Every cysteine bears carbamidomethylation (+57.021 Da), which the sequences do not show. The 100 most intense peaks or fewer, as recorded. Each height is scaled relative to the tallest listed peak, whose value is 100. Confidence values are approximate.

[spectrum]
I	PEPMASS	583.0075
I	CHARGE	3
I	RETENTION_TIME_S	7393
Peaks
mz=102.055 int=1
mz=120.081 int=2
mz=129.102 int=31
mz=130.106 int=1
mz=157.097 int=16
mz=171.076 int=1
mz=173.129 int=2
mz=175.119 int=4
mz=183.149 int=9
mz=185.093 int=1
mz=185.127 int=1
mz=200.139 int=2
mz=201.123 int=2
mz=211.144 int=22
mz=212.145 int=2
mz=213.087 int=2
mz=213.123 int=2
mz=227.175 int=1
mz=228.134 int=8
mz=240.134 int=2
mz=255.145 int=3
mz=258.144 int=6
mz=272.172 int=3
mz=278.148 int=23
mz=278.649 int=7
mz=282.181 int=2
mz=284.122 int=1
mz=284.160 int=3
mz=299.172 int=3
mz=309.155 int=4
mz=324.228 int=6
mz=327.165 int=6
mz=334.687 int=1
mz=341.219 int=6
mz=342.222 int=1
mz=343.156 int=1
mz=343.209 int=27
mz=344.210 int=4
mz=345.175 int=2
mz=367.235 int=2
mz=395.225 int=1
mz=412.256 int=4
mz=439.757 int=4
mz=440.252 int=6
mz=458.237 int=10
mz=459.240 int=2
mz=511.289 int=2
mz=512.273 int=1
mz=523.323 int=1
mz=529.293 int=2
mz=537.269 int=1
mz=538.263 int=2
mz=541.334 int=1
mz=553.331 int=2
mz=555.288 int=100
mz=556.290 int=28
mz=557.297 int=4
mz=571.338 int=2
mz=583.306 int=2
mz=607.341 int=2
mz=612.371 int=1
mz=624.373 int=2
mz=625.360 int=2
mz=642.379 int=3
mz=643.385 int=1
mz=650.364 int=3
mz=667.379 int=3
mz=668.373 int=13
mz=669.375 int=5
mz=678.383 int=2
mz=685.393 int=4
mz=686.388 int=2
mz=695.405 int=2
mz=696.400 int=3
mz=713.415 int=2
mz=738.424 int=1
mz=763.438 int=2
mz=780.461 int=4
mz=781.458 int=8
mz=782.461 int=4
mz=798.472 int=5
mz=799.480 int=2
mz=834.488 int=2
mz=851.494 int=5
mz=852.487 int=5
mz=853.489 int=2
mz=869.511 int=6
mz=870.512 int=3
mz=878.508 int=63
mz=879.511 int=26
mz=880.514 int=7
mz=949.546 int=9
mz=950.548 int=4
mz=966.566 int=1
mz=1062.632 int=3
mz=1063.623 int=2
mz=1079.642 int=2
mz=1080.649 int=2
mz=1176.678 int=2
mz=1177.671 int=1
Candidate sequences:
1) GVTSILNLAPLIPDAPR [0.99]
PTMs: none
Theoretical neutral mass: 1746.0040 Da
Precursor mass error: -1.9 ppm
Matched intensity: 92%
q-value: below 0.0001
Peaks accounted for: 129.102 a2 | 130.106 a2 isotope | 157.097 b2 | 173.129 int. VT-CO | 175.119 y1 | 183.149 int. PL-CO | 185.093 int. PD-CO | 185.127 int. LA | 200.139 int. LN-CO | 201.123 int. VT | 211.144 int. PL | 212.145 int. PL isotope | 213.087 int. PD | 227.175 int. IL | 228.134 int. LN | 240.134 b3-H2O | 255.145 y2-NH3 | 258.144 b3 | 272.172 y2 | 278.148 y5^2 | 278.649 y5^2 isotope | 282.181 int. LAP | 284.122 int. PDA | 299.172 int. NLA | 324.228 int. PLI | 327.165 b4-H2O | 334.687 y6^2 | 341.219 int. ILN | 342.222 int. ILN isotope | 343.209 y3 | 344.210 y3 isotope | 345.175 b4 | 412.256 int. LNLA | 439.757 y8^2 | 440.252 b5-H2O | 458.237 y4 | 459.240 y4 isotope | 537.269 y5-H2O | 538.263 y5-NH3 | 553.331 b6-H2O | 555.288 y5 | 556.290 y5 isotope | 557.297 y5 2nd isotope | 571.338 b6 | 607.341 int. PLIPDA | 650.364 y6-H2O | 667.379 b7-H2O | 668.373 y6 | 669.375 y6 isotope | 685.393 b7 | 763.438 y7-H2O | 780.461 b8-H2O | 781.458 y7 | 782.461 y7 isotope | 798.472 b8 | 799.480 b8 isotope | 851.494 b9-H2O | 852.487 b9-NH3 | 853.489 b9-NH3 isotope | 869.511 b9 | 870.512 b9 isotope | 878.508 y8 | 879.511 y8 isotope | 880.514 y8 2nd isotope | 949.546 y9 | 950.548 y9 isotope | 966.566 b10 | 1062.632 y10 | 1079.642 b11 | 1080.649 b11 isotope | 1176.678 y11 | 1177.671 y11 isotope

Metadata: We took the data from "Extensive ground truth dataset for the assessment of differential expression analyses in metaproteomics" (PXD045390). Protease: trypsin. Fragmentation by HCD; spectra measured on Orbitrap Exploris 480.